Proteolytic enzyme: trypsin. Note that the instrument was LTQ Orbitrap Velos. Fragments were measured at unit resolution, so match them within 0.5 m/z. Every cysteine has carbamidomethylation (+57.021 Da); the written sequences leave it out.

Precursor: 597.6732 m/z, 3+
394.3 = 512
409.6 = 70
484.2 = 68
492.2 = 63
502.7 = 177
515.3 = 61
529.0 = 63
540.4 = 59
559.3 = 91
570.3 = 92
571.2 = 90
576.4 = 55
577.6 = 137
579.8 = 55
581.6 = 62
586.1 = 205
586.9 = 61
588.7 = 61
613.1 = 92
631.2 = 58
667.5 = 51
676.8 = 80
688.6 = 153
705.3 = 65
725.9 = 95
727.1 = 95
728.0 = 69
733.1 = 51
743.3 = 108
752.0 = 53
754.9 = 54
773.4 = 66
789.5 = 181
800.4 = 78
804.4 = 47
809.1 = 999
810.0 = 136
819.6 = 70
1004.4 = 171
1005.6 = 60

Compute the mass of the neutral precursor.
1789.998 Da, from (m/z − 1.00728) × 3.

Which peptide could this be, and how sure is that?
GRLLHQLADLVERDR
Conf.: 0.99
Lower-ranked matches: none close

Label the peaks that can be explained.
- 394.3: y6^2+
- 502.7: b9^2+
- 559.3: b10^2+ or b5-18
- 705.3: b6
- 733.1: y12^2+
- 789.5: y13^2+
- 809.1: b14^2+
- 1004.4: b9
- 1005.6: b9 iso1

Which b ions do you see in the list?
b6, b9 and b14.

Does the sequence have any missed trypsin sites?
2, located after R2 and R13.

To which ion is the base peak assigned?
m/z 809.1 is labelled b14^2+, which refers to the first 14 residues (GRLLHQLADLVERD), charge 2+.